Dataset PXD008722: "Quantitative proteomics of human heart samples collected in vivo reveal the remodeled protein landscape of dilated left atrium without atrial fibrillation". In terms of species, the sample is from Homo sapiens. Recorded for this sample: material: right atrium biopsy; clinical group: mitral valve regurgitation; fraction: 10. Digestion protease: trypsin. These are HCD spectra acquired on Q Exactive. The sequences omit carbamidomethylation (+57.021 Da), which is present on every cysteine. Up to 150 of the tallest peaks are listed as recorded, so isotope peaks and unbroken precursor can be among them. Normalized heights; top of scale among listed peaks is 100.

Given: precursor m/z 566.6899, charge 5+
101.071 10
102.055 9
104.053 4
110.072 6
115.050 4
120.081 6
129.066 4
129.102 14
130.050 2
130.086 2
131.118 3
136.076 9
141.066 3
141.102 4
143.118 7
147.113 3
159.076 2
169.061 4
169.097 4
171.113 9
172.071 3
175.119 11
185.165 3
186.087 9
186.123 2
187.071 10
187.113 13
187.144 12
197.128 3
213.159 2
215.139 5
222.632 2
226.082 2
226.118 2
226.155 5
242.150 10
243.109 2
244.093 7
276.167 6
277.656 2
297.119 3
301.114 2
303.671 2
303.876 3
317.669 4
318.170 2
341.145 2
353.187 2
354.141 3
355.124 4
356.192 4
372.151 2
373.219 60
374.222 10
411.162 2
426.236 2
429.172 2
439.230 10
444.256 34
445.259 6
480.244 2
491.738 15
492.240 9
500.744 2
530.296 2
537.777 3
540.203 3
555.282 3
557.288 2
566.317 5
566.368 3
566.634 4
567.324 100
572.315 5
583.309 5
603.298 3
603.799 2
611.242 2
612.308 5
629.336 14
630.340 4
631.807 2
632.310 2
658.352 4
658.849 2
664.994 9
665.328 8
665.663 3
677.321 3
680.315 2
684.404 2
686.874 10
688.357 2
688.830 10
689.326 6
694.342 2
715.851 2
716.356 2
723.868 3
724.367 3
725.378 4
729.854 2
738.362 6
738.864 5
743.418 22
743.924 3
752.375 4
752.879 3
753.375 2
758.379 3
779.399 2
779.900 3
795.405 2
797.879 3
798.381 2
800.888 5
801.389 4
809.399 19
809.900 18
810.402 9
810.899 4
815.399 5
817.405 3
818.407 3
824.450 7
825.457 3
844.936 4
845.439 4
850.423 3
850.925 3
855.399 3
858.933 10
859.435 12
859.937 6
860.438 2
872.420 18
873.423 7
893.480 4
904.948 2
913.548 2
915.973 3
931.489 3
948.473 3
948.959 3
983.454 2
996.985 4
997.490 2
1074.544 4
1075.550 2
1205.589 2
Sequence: AGIPKEEVKEAYMGNVLQGGEGQAPTR
Certainty: 99%
Not ruled out: -
Explained intensity: 57%
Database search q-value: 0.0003
From protein: Acetyl-CoA acetyltransferase, mitochondrial (ACAT1, P24752)
Location: 79-105
Order taken from the database: A1-G2, P4-E7, K9-Y12
Assignments: 175.119: y1 | 276.167: y2 | 373.219: y3 | 187.113: y3++ | 444.256: y4 | 222.632: y4++ | 572.315: y5 | 629.336: y6 | 758.379: y7 | 815.399: y8 | 872.420: y9 | 500.744: y10++ | 557.288: y11++ | 129.066: b2 | 242.150: b3 | 725.378: b7 | 824.450: b8 | 658.352: b12++ | 439.230: b12+++ | 723.868: b13++ | 752.375: b14++ | 809.399: b15++ | 858.933: b16++ | 356.192: y3-NH3 | 277.656: y5-H2O++ | 612.308: y6-NH3 | 855.399: y9-NH3 | 983.454: y10-NH3 | 491.738: y10-H2O++ | 800.888: b15-NH3++ | 850.423: b16-NH3++ | 101.071: a2 | 115.050: int GG | 141.102: int AP-CO | 143.118: int GI-CO | 159.076: int GE-CO | 169.061: int GE-H2O | 169.097: int AP | 171.113: int GI | 172.071: int GN | 185.165: int VL-CO | 186.087: int QG | 187.071: int GE | 213.159: int VL | 226.082: int GGE-H2O | 226.155: int PK | 243.109: int QGG | 244.093: int GGE | 301.114: int GGEG | 372.151: int QGGE | 583.309: int PKEEV | 102.055: imm E | 104.053: imm M | 136.076: imm Y | 374.222: y3 M+1 | 445.259: y4 M+1 | 492.240: y10-H2O++ M+1 | 630.340: y6 M+1 | 658.849: b12++ M+1 | 724.367: b13++ M+1 | 752.879: b14++ M+1 | 753.375: b14++ M+2 | 801.389: b15-NH3++ M+1 | 809.900: b15++ M+1 | 810.402: b15++ M+2 | 810.899: b15++ M+3 | 825.457: b8 M+1 | 850.925: b16-NH3++ M+1 | 859.435: b16++ M+1 | 859.937: b16++ M+2 | 860.438: b16++ M+3 | 873.423: y9 M+1